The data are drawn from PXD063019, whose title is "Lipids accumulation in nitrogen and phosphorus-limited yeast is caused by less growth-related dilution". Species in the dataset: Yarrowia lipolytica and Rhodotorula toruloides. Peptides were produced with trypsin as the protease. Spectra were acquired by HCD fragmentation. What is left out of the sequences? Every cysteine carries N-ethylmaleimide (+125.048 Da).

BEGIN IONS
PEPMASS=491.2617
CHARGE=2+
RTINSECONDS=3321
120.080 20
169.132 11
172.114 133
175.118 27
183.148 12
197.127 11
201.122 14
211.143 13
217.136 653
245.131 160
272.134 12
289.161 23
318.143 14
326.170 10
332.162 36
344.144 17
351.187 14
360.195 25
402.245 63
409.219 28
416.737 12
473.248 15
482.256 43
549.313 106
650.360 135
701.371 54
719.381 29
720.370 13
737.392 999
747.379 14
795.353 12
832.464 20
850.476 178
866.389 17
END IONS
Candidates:
- MLSTFLNR	99%
Formula: C43H72N12O12S | Precursor error: -2.5 ppm | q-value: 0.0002 | Order not fixed by the main ion series: none
Peak assignments:
m/z 737.392: y6
m/z 217.136: a2
m/z 850.476: y7
m/z 245.131: b2
m/z 650.360: y5
m/z 549.313: y4
m/z 402.245: y3
m/z 482.256: p-H2O²⁺
m/z 332.162: b3
m/z 719.381: y6-H2O
m/z 175.118: y1
m/z 360.195: y6-H2O²⁺
m/z 289.161: y2
m/z 832.464: y7-H2O
m/z 120.080: F immonium
m/z 201.122: internal LS
m/z 720.370: y6-NH3
m/z 416.737: y7-H2O²⁺
m/z 272.134: y2-NH3